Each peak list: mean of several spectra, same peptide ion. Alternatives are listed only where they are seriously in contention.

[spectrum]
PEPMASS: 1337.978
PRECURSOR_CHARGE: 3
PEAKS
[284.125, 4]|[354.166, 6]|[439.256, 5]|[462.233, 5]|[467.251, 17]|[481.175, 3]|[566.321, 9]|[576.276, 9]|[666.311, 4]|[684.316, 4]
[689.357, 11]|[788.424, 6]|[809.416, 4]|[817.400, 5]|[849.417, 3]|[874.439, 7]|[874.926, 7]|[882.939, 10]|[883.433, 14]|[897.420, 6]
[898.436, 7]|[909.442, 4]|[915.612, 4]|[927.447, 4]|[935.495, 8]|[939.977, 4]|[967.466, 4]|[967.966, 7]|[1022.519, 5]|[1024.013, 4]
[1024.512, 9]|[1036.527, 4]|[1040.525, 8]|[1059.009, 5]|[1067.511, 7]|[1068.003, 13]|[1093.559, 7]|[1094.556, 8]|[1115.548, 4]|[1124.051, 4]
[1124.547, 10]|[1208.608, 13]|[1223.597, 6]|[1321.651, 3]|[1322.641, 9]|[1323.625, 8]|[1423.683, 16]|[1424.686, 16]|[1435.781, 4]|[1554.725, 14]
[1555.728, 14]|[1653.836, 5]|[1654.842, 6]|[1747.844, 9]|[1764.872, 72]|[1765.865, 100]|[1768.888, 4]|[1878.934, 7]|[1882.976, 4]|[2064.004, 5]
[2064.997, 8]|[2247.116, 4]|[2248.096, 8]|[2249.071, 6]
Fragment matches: 462.233 [y4]; 576.276 [y5]; 689.357 [y6]; 788.424 [y7]; 935.495 [y8]; 1036.527 [y9]; 1093.559 [y10]; 1208.608 [y11]; 1323.625 [y12]; 1424.686 [y13]; 1555.728 [y14]; 1765.865 [y16]; 883.433 [y16^2]; 1878.934 [y17]; 939.977 [y17^2]; 2064.997 [y19]; 1764.872 [y31^2]; 684.316 [b7]; 927.447 [b9]; 1040.525 [b10]; 1554.725 [b14]; 1653.836 [b15]; 1067.511 [b19^2]; 2247.116 [b20]; 1124.051 [b20^2]; 1747.844 [y16-H2O]; 874.439 [y16-H2O^2]; 874.926 [y16-NH3^2]; 1024.013 [y19-H2O^2]; 1024.512 [y19-NH3^2]; 666.311 [b7-H2O]; 909.442 [b9-H2O]; 1022.519 [b10-H2O]; 1059.009 [b19-NH3^2]; 1115.548 [b20-NH3^2]; 284.125 [internal PEG]; 481.175 [internal YMGE]; 1068.003 [b19^2 13C]; 1094.556 [y10 13C]; 1124.547 [b20^2 13C]; 1654.842 [b15 13C]; 2248.096 [b20 13C]; 2249.071 [b20 13C2]
Top hit: EAPEGTVKDIKEQEVYMGEIPLMTDN(deam)GTFVINGTER (99%)
Modified residues: deamidation on N26
Elemental formula: C173H275N43O62S2
Cleavages seen: 20 of 35
Protein match: DNA-directed RNA polymerase subunit beta (rpoB, P0A8V2)
Organism: Escherichia coli

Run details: Species of origin: Escherichia coli. The experiment used HCD for fragmentation.